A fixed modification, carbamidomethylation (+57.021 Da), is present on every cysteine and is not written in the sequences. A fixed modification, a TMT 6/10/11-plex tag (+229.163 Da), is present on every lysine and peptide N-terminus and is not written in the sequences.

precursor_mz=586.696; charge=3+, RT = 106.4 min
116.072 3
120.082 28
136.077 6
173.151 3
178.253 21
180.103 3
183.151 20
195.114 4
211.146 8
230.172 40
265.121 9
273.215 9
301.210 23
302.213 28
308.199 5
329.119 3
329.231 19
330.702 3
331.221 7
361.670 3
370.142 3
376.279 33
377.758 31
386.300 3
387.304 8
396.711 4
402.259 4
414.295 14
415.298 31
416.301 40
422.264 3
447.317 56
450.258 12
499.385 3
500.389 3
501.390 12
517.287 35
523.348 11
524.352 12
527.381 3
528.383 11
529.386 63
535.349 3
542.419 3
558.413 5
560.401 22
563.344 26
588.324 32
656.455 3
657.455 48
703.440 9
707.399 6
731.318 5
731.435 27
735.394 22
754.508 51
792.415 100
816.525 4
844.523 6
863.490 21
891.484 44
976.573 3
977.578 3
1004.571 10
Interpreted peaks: 120.08 = imm. F, 183.15 = LP-CO internal, 195.11 = PP internal, 211.15 = LP internal, 230.17 = cleaved tag, 308.20 = LPP internal, 329.23 = y4²⁺, 331.22 = b1, 376.28 = y1, 377.76 = y5²⁺, 402.26 = b2, 447.32 = y2, 517.29 = b3, 560.40 = y3, 588.32 = b4, 657.46 = y4, 707.40 = a5, 735.39 = b5, 754.51 = y5, 792.42 = b6, 863.49 = a7, 891.48 = b7, 976.57 = a8, 977.58 = a8 13C, 1004.57 = b8
Likeliest peptide: TADAFGVLPPIAK (99%)
Formula: C77[13C]8H138N16[15N]2O21
Theoretical neutral mass: 1757.0493 Da
Explained intensity: 60%
Backbone bonds with an ion: 12 of 12
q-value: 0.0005
Protein match: Phosphoenolpyruvate carboxykinase (ATP) (pckA, B8FZX0)
Residues whose order the peaks leave open: none

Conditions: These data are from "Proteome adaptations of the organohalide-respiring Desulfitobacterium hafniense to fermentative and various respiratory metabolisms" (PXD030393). Source species: Desulfitobacterium hafniense DCB-2. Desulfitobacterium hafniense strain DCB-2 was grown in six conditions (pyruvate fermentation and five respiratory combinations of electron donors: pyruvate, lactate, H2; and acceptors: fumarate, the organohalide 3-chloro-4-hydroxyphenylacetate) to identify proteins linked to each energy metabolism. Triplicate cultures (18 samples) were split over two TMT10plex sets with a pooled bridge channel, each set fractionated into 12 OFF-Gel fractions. Conditions of this sample: strain: DCB-2; material: cells; extract: OFF-Gel peptide fraction; fraction: 06. The proteins underwent trypsin digestion. Setup: Orbitrap Fusion Lumos, HCD.